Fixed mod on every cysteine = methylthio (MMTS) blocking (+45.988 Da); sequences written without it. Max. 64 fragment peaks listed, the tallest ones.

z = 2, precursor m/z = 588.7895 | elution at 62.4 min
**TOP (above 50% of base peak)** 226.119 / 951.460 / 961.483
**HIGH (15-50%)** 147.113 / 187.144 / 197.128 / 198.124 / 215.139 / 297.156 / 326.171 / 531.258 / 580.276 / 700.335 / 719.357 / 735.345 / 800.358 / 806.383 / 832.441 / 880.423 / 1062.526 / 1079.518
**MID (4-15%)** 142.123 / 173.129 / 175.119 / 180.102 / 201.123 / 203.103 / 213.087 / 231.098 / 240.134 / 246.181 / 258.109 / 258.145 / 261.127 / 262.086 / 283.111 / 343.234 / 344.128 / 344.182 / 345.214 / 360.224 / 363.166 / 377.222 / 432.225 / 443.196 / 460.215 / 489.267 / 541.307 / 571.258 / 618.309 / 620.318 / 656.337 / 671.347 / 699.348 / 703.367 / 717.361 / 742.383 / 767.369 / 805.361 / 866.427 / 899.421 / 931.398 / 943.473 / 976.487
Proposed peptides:
#1 PQAYQPDMVK (very high, 99%)
Formula: C52H81N13O16S
Matched intensity: 43%
Cleavages seen: 7 of 9
Protein: Nuclear receptor corepressor 1 (Ncor1, Q60974)
Location: 2005-2014
Species: Mus musculus
Order not fixed by the main ion series: Q5-D7
Matched peaks: y8 (951.460), b2 (226.119), y7 (880.423), b3 (297.156), y1 (147.113), prec-NH3++ (580.276), y9 (1079.518), a2 (198.124), y9-H2O++ (531.258), y6-NH3 (700.335), b7 (800.358), y3 (377.222), internal PD (213.087), y2 (246.181), b8 (931.398), b4-NH3 (443.196), internal PDM (344.128), y6 (717.361), b4 (460.215), internal QAY (363.166), a4 (432.225), y6-H2O (699.348)

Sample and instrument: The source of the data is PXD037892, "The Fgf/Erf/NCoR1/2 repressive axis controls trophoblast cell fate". Sampled organism(s): Mus musculus. Conditions of this sample: strain: TSGFP trophoblast stem cell line; material: trophoblast stem cells; genotype: Tbl1x-3xFlag overexpression; treatment: PD0325901; dose: 3 µM; extract: anti-FLAG co-immunoprecipitation of nuclear extract, on-bead digest; method: Orbitrap Fusion Lumos. The protease used was trypsin. The technique used to fragment the peptides was HCD.